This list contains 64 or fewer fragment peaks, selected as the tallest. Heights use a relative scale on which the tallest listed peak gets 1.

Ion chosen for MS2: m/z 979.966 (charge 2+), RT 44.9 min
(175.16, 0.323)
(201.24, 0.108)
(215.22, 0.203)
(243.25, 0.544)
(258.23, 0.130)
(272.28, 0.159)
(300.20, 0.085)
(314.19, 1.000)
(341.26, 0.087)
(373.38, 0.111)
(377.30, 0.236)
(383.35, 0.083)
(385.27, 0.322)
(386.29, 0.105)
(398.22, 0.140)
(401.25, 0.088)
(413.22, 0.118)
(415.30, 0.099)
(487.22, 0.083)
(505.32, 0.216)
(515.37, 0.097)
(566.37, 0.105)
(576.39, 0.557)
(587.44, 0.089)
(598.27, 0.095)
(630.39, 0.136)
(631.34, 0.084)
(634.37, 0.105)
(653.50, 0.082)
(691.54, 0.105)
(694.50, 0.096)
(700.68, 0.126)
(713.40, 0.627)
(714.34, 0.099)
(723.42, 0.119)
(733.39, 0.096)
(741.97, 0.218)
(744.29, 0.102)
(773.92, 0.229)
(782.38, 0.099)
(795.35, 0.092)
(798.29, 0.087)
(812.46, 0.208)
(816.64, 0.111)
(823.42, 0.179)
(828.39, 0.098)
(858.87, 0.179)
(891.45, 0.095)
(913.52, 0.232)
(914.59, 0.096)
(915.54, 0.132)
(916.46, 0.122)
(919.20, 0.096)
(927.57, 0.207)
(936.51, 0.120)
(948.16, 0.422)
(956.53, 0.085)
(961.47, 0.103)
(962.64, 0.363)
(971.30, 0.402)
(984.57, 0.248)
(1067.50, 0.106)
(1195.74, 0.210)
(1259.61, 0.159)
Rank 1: IEAVTGEGAM(ox)ATVHAQSDR (firm, 99%)
Modifications: oxidation on M10 | Molecular formula: C79H131N25O31S | Calculated mass: 1957.9164 Da | Matched intensity: 55% | Backbone bonds with an ion: 14 of 18
Explained peaks: 175.16 y1, 215.22 a2, 243.25 b2, 314.19 b3, 377.30 y3, 385.27 a4, 413.22 b4, 505.32 y4, 566.37 y10^2, 576.39 y5, 630.39 y12^2, 713.40 y6, 714.34 y6+i, 723.42 y14^2, 773.92 y15^2, 812.46 y7, 823.42 y16^2, 828.39 b9, 913.52 y8, 914.59 y8+i, 971.30 prec-H2O^2, 984.57 y9, 1259.61 y12

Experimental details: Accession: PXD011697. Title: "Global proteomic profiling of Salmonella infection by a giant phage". The sample comes from Salmonella phage SPN3US. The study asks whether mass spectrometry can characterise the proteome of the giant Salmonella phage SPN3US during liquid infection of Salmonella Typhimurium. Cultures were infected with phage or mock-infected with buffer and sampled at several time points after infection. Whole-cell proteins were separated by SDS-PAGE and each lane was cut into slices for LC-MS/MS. Experimental condition: material: cells; medium: M9CA medium with glucose. Digestion protease: trypsin. Spectra from Orbitrap Fusion Lumos. Expect fragment mass errors of up to 0.5 m/z.